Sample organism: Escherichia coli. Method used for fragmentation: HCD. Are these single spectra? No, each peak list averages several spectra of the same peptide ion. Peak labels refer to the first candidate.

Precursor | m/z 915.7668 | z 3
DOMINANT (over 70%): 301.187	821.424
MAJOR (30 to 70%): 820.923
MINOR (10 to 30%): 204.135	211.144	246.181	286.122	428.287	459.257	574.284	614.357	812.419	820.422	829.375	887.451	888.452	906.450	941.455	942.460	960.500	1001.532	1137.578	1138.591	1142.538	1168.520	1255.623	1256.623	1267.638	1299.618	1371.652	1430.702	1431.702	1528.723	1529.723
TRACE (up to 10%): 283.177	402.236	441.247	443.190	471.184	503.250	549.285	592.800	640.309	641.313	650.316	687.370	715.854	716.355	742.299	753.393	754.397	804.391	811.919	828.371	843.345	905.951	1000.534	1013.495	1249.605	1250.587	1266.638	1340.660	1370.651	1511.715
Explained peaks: y(4) (428.287), y(8) (887.451), y(11) +C[Carbamidomethyl]TT (1249.605), y(24)++ (1299.618), b(10) (1137.578), y(8) M+1 (888.452), b(10) M+1 (1138.591)
ID: FDKYAGQDIVSNASC[Carbamidomethyl]TTN[Deamidated]C[Carbamidomethyl]LAPLAK
How sure: low
Close rivals: n/a